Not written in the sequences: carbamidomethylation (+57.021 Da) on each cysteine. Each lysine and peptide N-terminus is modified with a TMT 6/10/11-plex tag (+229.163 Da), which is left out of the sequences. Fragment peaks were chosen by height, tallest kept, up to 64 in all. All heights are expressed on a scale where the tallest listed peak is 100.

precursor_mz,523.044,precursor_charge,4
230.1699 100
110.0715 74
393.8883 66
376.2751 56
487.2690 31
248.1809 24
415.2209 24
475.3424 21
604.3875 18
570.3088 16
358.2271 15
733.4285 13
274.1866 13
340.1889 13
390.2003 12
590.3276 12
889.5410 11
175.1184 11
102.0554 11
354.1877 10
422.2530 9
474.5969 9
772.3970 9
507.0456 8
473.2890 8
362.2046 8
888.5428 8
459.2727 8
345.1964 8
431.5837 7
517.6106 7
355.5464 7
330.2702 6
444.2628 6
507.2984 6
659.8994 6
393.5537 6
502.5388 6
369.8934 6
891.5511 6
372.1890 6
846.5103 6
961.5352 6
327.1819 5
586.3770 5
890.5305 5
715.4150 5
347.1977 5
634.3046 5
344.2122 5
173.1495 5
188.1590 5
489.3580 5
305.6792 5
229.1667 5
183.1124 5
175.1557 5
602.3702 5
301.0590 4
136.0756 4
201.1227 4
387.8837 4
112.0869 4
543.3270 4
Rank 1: QEM[+15.9949]HKDLEEVK (prob. 99%)
Mods: oxidation on M3
Molecular formula: C82[13C]12H156N19[15N]3O28S
Explained intensity: 53%
Labelled peaks: y1 +K 376.2751 | y2 +V 475.3424 | y3 +E 604.3875 | y4 +E 733.4285 | y5 +L 846.5103 | y6 +D 961.5352 | y7++ +K 659.8994 | b1 +Q 358.2271 | b2 +E 487.2690 | b3 +M[+15.9949] 634.3046 | b6+++ +HKD 415.2209 | y3-H2O 586.3770 | y4-H2O 715.4150 | b3-CH4SO 570.3088 | a2 459.2727 | prec-CH4SO++++ 507.0456 | imm E 102.0554 | imm H 110.0715 | whole tag 230.1699 | prec-CH4SO++++ 13C 507.2984

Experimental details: The sample analysed here came from Bos taurus. Protein cleavage by trypsin. What were the spectra measured on? Q Exactive Plus.